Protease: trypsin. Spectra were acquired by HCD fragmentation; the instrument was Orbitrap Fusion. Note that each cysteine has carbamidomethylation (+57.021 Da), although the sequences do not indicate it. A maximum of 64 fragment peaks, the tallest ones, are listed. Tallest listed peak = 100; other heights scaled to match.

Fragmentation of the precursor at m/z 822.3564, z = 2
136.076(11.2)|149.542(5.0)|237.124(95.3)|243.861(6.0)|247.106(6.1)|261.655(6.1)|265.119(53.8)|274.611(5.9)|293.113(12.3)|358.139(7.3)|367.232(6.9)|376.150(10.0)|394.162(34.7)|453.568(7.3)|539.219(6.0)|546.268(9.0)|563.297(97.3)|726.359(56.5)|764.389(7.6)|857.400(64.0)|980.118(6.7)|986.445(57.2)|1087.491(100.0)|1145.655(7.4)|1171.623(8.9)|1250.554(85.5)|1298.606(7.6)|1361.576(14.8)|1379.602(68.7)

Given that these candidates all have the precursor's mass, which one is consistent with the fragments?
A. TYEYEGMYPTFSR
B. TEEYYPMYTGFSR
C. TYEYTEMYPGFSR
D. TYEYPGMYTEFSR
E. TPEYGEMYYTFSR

C, which is TYEYTEMYPGFSR. Ion matches (b and y): 5 for A, 0 for B, 9 for C, 5 for D and 0 for E.

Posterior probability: 99%
Fragment matches: 563.297 [y(5)]; 726.359 [y(6)]; 857.400 [y(7)]; 986.445 [y(8)]; 1087.491 [y(9)]; 1250.554 [y(10)]; 1379.602 [y(11)]; 265.119 [b(2)]; 394.162 [b(3)]; 546.268 [y(5)-NH3]; 1361.576 [y(11)-H2O]; 247.106 [b(2)-H2O]; 376.150 [b(3)-H2O]; 539.219 [b(4)-H2O]; 237.124 [a(2)]; 293.113 [internal YE]; 136.076 [imm Y]